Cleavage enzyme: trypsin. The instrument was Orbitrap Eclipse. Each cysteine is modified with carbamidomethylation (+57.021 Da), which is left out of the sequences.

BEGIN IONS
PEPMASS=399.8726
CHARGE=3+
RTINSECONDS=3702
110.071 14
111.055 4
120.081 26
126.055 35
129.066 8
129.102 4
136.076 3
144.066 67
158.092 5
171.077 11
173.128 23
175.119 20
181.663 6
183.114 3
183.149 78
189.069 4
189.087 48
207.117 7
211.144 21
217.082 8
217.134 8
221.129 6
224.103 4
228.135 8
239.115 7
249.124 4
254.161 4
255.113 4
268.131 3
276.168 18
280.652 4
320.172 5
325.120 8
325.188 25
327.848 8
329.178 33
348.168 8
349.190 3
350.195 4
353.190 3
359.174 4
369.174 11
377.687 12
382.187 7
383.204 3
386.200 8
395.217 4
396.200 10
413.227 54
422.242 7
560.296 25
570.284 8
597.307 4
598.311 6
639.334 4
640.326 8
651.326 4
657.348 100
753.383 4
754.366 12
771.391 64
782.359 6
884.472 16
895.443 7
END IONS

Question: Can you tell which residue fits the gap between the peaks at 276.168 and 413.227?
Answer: Measured gap 137.059 versus residue mass 137.059: a match to histidine (H).

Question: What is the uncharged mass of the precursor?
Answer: Subtract 1.00728 from the m/z and multiply the result by 3: 1196.596 Da.

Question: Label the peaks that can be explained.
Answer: y1+ +R = 175.119, y2+ +T = 276.168, y3+ +H = 413.227, y3++ = 207.117, y4+ +F = 560.296, y4++ = 280.652, y5+ +P = 657.348, y5++ = 329.178, y6+ +N = 771.391, y6++ = 386.200, y7+ +I = 884.472, y8+++ +P = 327.848, b2+ +DT = 217.082, y1-NH3+ = 158.092, y3-H2O+ = 395.217, y3-NH3+ = 396.200, y5-H2O+ = 639.334, y5-NH3+ = 640.326, y5-H2O++ = 320.172, y6-H2O+ = 753.383, y6-NH3+ = 754.366, y6-NH3++ = 377.687, a2+ = 189.087, int PI-CO = 183.149, int PI = 211.144, int IN = 228.135, int HT = 239.115, int PIN = 325.188, int NPF = 359.174, int PFH = 382.187, int PINP = 422.242, imm(H) = 110.071, imm(F) = 120.081

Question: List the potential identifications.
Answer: DTPINPFHTR (confidence 0.99)